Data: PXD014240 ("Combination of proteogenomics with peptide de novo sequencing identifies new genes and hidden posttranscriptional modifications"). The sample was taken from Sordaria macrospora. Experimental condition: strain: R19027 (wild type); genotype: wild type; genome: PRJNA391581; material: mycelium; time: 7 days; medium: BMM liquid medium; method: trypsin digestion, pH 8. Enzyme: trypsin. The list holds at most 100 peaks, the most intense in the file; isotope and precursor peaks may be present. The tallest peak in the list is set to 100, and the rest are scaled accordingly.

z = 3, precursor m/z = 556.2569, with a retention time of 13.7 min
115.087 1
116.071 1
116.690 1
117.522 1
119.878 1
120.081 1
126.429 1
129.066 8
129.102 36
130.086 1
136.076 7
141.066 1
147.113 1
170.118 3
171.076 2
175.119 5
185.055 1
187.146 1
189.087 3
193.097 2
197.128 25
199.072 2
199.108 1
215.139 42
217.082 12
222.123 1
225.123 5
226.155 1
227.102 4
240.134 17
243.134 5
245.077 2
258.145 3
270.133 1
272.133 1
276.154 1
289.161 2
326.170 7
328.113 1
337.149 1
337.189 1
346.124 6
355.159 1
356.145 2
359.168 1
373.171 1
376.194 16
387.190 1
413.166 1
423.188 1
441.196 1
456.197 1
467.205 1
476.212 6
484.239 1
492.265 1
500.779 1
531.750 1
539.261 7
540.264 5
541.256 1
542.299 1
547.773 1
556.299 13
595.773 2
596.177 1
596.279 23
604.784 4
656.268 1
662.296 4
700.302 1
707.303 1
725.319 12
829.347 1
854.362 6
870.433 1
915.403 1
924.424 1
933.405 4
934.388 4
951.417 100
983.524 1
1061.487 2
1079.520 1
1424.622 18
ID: EITDEKPEEGYSNR
Assignment confidence: 0.99
Formula: C69H107N19O29
Error: +0.4 ppm
Explained intensity: 76%
Cleavages seen: 12 of 13
Species: Sordaria macrospora
Observed mass: 1665.749 Da
Ion assignments: {"175.119": "y1", "289.161": "y2", "376.194": "y3", "539.261": "y4", "270.133": "y4²⁺", "596.279": "y5", "725.319": "y6", "854.362": "y7", "951.417": "y8", "476.212": "y8²⁺", "1079.520": "y9", "604.784": "y10²⁺", "662.296": "y11²⁺", "1424.622": "y12", "243.134": "b2", "272.133": "y2-NH3", "359.168": "y3-NH3", "707.303": "y6-H2O", "933.405": "y8-H2O", "934.388": "y8-NH3", "467.205": "y8-H2O²⁺", "1061.487": "y9-H2O", "531.750": "y9-NH3²⁺", "595.773": "y10-H2O²⁺", "225.123": "b2-H2O", "326.170": "b3-H2O", "441.196": "b4-H2O", "924.424": "b8-H2O", "215.139": "a2", "189.087": "TD-CO internal", "199.072": "TD-H2O internal", "199.108": "PE-CO internal", "217.082": "TD internal", "226.155": "KP internal", "227.102": "PE internal", "240.134": "EK-H2O internal", "245.077": "DE internal", "258.145": "EK internal", "328.113": "TDE-H2O internal", "346.124": "TDE internal", "355.159": "DEK-H2O internal", "356.145": "PEE internal", "373.171": "DEK internal", "413.166": "PEEG internal", "484.239": "EKPE internal", "136.076": "Imm-Y", "540.264": "y4 isotope"}